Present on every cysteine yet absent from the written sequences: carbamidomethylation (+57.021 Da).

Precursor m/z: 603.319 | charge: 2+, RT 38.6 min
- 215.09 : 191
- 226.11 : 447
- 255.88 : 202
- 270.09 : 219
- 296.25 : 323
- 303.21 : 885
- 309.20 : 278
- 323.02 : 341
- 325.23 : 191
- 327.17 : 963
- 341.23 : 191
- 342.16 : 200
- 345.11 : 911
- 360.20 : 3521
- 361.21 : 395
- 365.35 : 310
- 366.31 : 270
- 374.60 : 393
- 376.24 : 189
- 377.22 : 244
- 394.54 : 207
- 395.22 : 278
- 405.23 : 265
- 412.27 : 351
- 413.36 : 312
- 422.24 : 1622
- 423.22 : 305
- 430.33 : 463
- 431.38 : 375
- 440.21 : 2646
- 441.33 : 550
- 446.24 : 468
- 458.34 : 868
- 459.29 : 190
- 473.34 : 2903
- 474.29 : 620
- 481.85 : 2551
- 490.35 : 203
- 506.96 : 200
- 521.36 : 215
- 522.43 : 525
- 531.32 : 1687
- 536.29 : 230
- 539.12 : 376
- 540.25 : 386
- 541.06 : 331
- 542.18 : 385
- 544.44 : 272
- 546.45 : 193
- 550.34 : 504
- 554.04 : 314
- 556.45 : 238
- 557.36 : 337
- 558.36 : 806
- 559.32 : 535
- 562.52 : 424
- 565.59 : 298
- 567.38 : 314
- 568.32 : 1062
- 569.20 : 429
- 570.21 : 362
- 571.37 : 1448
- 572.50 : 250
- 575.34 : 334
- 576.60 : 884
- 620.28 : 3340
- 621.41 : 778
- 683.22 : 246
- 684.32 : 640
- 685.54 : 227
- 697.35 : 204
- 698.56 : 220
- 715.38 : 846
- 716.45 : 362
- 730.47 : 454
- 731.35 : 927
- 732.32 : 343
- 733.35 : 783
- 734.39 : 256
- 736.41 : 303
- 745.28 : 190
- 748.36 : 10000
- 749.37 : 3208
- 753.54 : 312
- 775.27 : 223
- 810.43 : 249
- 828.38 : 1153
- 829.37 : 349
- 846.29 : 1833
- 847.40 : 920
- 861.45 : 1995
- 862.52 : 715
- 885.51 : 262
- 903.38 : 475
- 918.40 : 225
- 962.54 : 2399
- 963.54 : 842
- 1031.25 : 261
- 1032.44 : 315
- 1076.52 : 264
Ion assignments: 303.21 (y2 +QR) | 360.20 (y3 +G) | 473.34 (y4 +L) | 620.28 (y5 +M(ox)) | 748.36 (y6 +Q) | 861.45 (y7 +I) | 962.54 (y8 +T) | 481.85 (y8^2) | 531.32 (y9^2 +V) | 345.11 (b4) | 458.34 (b5 +I) | 733.35 (b7 +QM(ox)) | 846.29 (b8 +L) | 903.38 (b9 +G) | 342.16 (y3-H2O) | 731.35 (y6-NH3) | 226.11 (b3-H2O) | 327.17 (b4-H2O) | 440.21 (b5-H2O) | 568.32 (b6-H2O) | 715.38 (b7-H2O) | 828.38 (b8-H2O) | 885.51 (b9-H2O) | 558.36 (a6) | 361.21 (y3 isotope) | 441.33 (b5-H2O isotope) | 459.29 (b5 isotope) | 474.29 (y4 isotope) | 621.41 (y5 isotope) | 716.45 (b7-H2O isotope) | 732.32 (y6-NH3 isotope) | 734.39 (b7 isotope) | 749.37 (y6 isotope) | 847.40 (b8 isotope) | 862.52 (y7 isotope) | 963.54 (y8 isotope)
Peptide call: GSVTIQM(ox)LGQR, probability 99%
Elemental formula: C49H88N16O17S
Backbone bonds with an ion: 8 of 10
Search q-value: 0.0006
Source protein: RNA helicase (TCDM_07268, V5BEY7)
Species: Trypanosoma cruzi
Order not shown by the fragments: G1-S2, Q10-R11

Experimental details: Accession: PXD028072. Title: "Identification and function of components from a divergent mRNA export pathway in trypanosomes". The sample is from Trypanosoma cruzi Dm28c. Conditions of this sample: strain: Dm28c; treatment: pull-down bait TcSub2. Cleavage enzyme: trypsin. These spectra were measured on LTQ Orbitrap XL ETD. Fragments were measured at unit resolution, so match them within 0.5 m/z.